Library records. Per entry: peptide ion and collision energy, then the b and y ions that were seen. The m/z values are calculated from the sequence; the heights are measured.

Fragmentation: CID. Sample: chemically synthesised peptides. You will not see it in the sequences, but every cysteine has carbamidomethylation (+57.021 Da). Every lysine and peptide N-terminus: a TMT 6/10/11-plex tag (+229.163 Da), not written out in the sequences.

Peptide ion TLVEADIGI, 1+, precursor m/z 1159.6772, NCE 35
pk 444.302 0.060 b2+
pk 543.370 0.120 b3+
pk 672.413 0.200 b4+
pk 743.450 0.130 b5+
pk 858.477 1.000 b6+
pk 971.561 0.740 b7+
pk 1028.583 0.350 b8+

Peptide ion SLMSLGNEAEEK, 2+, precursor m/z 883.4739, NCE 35
pk 317.202 0.260 b1+
pk 376.276 0.360 y1+
pk 430.286 0.380 b2+
pk 505.318 0.370 y2+
pk 559.798 0.030 y8++
pk 561.327 0.490 b3+
pk 634.361 0.210 y3+
pk 648.359 0.620 b4+
pk 705.398 0.620 y4+
pk 725.376 0.010 y11++
pk 761.443 0.450 b5+
pk 818.464 0.250 b6+
pk 834.441 0.230 y5+
pk 932.507 0.230 b7+
pk 948.484 0.250 y6+
pk 1005.505 1.000 y7+
pk 1061.550 0.490 b8+
pk 1118.589 0.390 y8+
pk 1132.587 0.210 b9+
pk 1205.621 0.740 y9+
pk 1261.630 0.300 b10+
pk 1336.662 0.360 y10+
pk 1390.672 0.330 b11+
pk 1449.746 0.150 y11+

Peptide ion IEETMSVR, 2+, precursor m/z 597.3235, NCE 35
pk 175.119 0.210 y1+
pk 274.187 0.080 y2+
pk 343.254 0.470 b1+
pk 361.219 0.140 y3+
pk 361.679 0.010 y6++
pk 426.200 0.020 y7++
pk 472.297 1.000 b2+
pk 492.260 0.070 y4+
pk 593.308 0.410 y5+
pk 601.339 0.170 b3+
pk 702.387 0.480 b4+
pk 722.350 0.650 y6+
pk 833.428 0.580 b5+
pk 851.393 0.950 y7+
pk 920.460 0.770 b6+
pk 1019.528 0.450 b7+

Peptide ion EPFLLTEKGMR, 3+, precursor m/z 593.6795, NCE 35
pk 175.119 0.030 y1+
pk 359.213 0.250 b1+
pk 360.723 0.200 y4++
pk 363.181 0.020 y3+
pk 425.244 0.020 y5++
pk 456.266 0.040 b2+
pk 475.768 0.040 y6++
pk 532.310 0.060 y7++
pk 603.334 0.110 b3+
pk 662.386 0.040 y9++
pk 708.929 0.140 b8++
pk 710.913 1.000 y10++
pk 716.418 0.190 b4+
pk 720.439 0.030 y4+
pk 737.440 0.180 b9++
pk 802.960 0.210 b10++
pk 829.502 0.060 b5+
pk 849.481 0.020 y5+
pk 930.550 0.020 b6+
pk 950.529 0.050 y6+
pk 1059.592 0.060 b7+
pk 1063.613 0.030 y7+

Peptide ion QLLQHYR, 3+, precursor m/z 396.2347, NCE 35
pk 175.119 0.050 y1+
pk 238.124 0.230 y3++
pk 302.154 0.040 y4++
pk 338.182 0.300 y2+
pk 358.229 0.260 b1+
pk 358.696 0.060 y5++
pk 415.238 0.020 y6++
pk 425.261 0.130 b5++
pk 471.313 1.000 b2+
pk 475.241 0.750 y3+
pk 506.793 0.040 b6++
pk 584.397 0.410 b3+
pk 603.300 0.550 y4+
pk 712.456 0.160 b4+
pk 716.384 0.020 y5+

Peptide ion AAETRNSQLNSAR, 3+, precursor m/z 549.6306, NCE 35
pk 175.119 0.060 y1+
pk 246.156 0.010 y2+
pk 301.207 0.040 b1+
pk 333.188 0.020 y3+
pk 344.690 0.020 y6++
pk 372.244 0.100 b2+
pk 379.722 0.050 b5++
pk 388.206 0.020 y7++
pk 436.743 0.030 b6++
pk 447.231 0.080 y4+
pk 480.259 0.020 b7++
pk 501.287 0.730 b3+
pk 523.279 0.030 y9++
pk 560.315 0.090 y5+
pk 573.802 1.000 y10++
pk 600.830 0.050 b9++
pk 602.335 0.040 b4+
pk 638.324 0.010 y11++
pk 657.852 0.180 b10++
pk 673.842 0.070 y12++
pk 688.374 0.050 y6+
pk 701.368 0.210 b11++
pk 736.886 0.180 b12++
pk 758.436 0.020 b5+
pk 775.406 0.060 y7+
pk 872.479 0.020 b6+
pk 889.449 0.080 y8+

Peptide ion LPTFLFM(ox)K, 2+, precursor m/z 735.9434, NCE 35
pk 343.254 0.837 b1+
pk 376.276 0.098 y1+
pk 440.307 0.011 b2+
pk 523.311 0.065 y2+
pk 541.355 0.043 b3+
pk 564.820 0.109 y7++
pk 670.380 0.141 y3+
pk 688.423 0.087 b4+
pk 783.464 0.087 y4+
pk 801.507 0.163 b5+
pk 930.532 0.054 y5+
pk 948.576 0.098 b6+
pk 1031.580 0.054 y6+
pk 1095.611 0.033 b7+
pk 1128.632 1.000 y7+

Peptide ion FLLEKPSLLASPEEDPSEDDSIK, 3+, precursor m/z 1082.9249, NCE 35
pk 376.276 0.080 y1+
pk 377.239 0.050 b1+
pk 489.360 0.030 y2+
pk 490.323 0.060 b2+
pk 545.357 0.110 b5++
pk 560.290 0.030 y8++
pk 576.392 0.260 y3+
pk 593.884 0.010 b6++
pk 603.407 0.060 b3+
pk 637.400 0.080 b7++
pk 691.419 0.150 y4+
pk 693.942 0.260 b8++
pk 732.449 0.120 b4+
pk 750.484 0.450 b9++
pk 786.002 0.610 b10++
pk 795.373 0.120 y12++
pk 806.446 0.080 y5+
pk 829.518 0.800 b11++
pk 838.889 0.030 y13++
pk 878.045 0.010 b12++
pk 935.488 0.040 y6+
pk 942.566 0.090 b13++
pk 1007.087 0.140 b14++
pk 1022.520 0.050 y7+
pk 1031.007 0.030 y17++
pk 1064.601 0.360 b15++
pk 1089.707 0.140 b5+
pk 1113.127 0.020 b16++
pk 1119.573 1.000 y8+
pk 1156.643 0.020 b17++
pk 1221.164 0.030 b18++
pk 1234.600 0.150 y9+
pk 1258.163 0.110 y19++
pk 1273.792 0.020 b7+
pk 1278.678 0.180 b19++
pk 1322.684 0.020 y20++
pk 1336.191 0.290 b20++
pk 1363.643 0.060 y10+
pk 1379.226 0.090 y21++
pk 1386.876 0.040 b8+
pk 1435.768 0.100 y22++
pk 1492.685 0.030 y11+
pk 1499.960 0.080 b9+
pk 1570.997 0.120 b10+
pk 1589.738 0.370 y12+
pk 1658.029 0.170 b11+
pk 1676.770 0.140 y13+
pk 1747.807 0.080 y14+
pk 1860.891 0.030 y15+
pk 1973.975 0.010 y16+

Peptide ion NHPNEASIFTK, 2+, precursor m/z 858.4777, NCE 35
pk 344.213 0.260 b1+
pk 376.276 0.130 y1+
pk 477.323 0.160 y2+
pk 481.272 0.430 b2+
pk 578.325 0.010 b3+
pk 618.345 0.030 y9++
pk 624.392 0.330 y3+
pk 670.843 0.050 b10++
pk 686.875 0.050 y10++
pk 692.368 0.060 b4+
pk 737.476 0.110 y4+
pk 821.410 0.210 b5+
pk 824.508 0.220 y5+
pk 892.447 0.090 b6+
pk 895.545 0.260 y6+
pk 979.479 0.050 b7+
pk 1024.588 0.070 y7+
pk 1092.564 0.100 b8+
pk 1138.631 0.110 y8+
pk 1235.683 1.000 y9+
pk 1239.632 0.100 b9+
pk 1340.680 0.050 b10+
pk 1372.742 0.100 y10+